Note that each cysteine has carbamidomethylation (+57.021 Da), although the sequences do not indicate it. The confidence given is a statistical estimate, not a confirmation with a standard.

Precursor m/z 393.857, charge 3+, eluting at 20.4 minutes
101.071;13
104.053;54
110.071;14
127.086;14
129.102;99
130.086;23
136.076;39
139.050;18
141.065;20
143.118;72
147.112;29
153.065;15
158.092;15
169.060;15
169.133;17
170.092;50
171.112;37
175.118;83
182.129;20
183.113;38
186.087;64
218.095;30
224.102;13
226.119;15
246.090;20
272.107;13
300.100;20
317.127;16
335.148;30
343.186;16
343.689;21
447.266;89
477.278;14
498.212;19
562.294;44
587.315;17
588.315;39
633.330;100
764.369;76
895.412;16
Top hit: VANMMADSGKR (very high, 99%)
PTMs: none
Bonds covered: 7 of 10
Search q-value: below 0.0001
Measured neutral mass: 1178.549 Da
Interpreted peaks:
| m/z | ion |
|---|---|
| 104.053 | immonium M |
| 143.118 | a(2) |
| 158.092 | y(1)-NH3 |
| 171.112 | b(2) |
| 175.118 | y(1) |
| 186.087 | AN internal |
| 218.095 | NM-CO internal |
| 246.090 | NM internal |
| 317.127 | ANM internal |
| 447.266 | y(4) |
| 562.294 | y(5) |
| 633.330 | y(6) |
| 764.369 | y(7) |
| 895.412 | y(8) |

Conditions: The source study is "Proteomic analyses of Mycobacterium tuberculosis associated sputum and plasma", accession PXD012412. Organisms in this study: Mycobacterium tuberculosis and Homo sapiens. Recorded for this sample: extract: FASP tryptic digest. Protease: trypsin. Data were collected with HCD fragmentation on Q Exactive.